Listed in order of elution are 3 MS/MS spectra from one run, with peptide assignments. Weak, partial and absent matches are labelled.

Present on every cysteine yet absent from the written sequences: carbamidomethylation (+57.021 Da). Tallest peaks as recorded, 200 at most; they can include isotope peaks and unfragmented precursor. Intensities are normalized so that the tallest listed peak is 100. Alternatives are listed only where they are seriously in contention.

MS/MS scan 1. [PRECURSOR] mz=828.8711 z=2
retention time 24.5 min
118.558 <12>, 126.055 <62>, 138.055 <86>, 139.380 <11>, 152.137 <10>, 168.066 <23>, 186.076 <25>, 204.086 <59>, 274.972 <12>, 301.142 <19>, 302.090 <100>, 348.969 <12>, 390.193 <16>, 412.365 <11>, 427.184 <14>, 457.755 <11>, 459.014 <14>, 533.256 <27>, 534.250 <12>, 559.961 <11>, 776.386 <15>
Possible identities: none found

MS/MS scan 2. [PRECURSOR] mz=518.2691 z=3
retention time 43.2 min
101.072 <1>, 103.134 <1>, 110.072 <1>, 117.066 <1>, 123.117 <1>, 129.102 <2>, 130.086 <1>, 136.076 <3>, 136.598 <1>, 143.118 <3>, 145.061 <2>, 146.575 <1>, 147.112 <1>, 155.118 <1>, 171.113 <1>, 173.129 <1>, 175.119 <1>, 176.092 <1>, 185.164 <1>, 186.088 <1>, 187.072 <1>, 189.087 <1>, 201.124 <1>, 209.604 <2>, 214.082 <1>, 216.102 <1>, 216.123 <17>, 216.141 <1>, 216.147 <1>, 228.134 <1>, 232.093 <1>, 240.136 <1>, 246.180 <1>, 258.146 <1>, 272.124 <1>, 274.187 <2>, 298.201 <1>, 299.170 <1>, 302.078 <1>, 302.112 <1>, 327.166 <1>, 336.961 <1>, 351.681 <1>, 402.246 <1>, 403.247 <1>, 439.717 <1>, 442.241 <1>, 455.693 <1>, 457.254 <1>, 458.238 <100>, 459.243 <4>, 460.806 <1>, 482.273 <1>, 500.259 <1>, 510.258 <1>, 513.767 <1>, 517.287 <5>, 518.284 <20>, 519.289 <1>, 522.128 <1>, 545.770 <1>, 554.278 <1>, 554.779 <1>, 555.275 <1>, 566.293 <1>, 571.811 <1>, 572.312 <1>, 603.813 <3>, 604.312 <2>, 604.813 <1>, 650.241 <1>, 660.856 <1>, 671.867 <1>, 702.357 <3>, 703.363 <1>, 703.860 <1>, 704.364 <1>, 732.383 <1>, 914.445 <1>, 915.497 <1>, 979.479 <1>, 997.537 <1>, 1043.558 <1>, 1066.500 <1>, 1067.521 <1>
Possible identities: unassigned

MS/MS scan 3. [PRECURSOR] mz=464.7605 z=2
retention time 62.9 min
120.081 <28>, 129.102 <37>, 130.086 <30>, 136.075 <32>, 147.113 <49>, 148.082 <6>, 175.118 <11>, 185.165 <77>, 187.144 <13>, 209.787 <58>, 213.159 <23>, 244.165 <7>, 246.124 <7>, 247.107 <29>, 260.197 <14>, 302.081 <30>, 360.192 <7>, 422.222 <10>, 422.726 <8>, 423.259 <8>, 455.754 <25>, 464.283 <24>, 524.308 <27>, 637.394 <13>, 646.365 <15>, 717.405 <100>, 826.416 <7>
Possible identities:
- QYLTYLK (confidence 95%)
Modified residues: none; Precursor mass error: -0.1 ppm; Intensity explained: 34%; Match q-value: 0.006; Source protein: Peptide methionine sulfoxide reductase MsrA (msrA, A0A3Q8CD39); Species: Liquorilactobacillus hordei; Order not shown by the fragments: Q1-Y2
Interpreted peaks: 147.113 y1, 129.102 y1-H2O, 136.075 imm. Y, 130.086 y1-NH3, 524.308 y4, 455.754 p-H2O^2+, 260.197 y2, 637.394 y5, 423.259 y3

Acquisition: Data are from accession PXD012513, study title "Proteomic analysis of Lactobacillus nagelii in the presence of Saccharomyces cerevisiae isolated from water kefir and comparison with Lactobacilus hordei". Sample details: organism: Liquorilactobacillus hordei; strain: TMW 1.1822; material: whole culture cells; treatment: none (single culture); time: 10 hour; medium: water kefir medium. The protease used was trypsin. Fragmentation: HCD; instrument: Q Exactive HF.